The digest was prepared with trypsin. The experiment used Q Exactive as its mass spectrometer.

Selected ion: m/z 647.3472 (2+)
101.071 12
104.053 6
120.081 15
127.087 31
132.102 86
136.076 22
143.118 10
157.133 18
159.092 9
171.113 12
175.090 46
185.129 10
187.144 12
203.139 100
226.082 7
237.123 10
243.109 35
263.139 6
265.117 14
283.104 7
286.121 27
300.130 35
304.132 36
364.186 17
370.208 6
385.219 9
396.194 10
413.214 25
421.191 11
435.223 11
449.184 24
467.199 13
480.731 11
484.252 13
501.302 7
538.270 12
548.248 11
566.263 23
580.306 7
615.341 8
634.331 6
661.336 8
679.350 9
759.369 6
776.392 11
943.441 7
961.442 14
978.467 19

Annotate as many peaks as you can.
{"132.102": "y(1)", "203.139": "y(2)", "501.302": "y(5)", "615.341": "y(6)", "304.132": "b(3)", "467.199": "b(4)", "566.263": "b(5)", "679.350": "b(6)", "978.467": "b(9)", "185.129": "y(2)-H2O", "286.121": "b(3)-H2O", "449.184": "b(4)-H2O", "548.248": "b(5)-H2O", "661.336": "b(6)-H2O", "961.442": "b(9)-NH3", "175.090": "a(2)", "538.270": "a(5)", "143.118": "internal-GL-CO", "171.113": "internal-GL", "237.123": "internal-TY-CO", "243.109": "internal-NQ", "263.139": "internal-YV", "265.117": "internal-TY", "300.130": "internal-NQG", "364.186": "internal-TYV", "370.208": "internal-QGLA", "413.214": "internal-INQG", "101.071": "immonium Q", "104.053": "immonium M", "136.076": "immonium Y"}

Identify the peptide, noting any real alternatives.
AMTYVINQGLAL (very strong)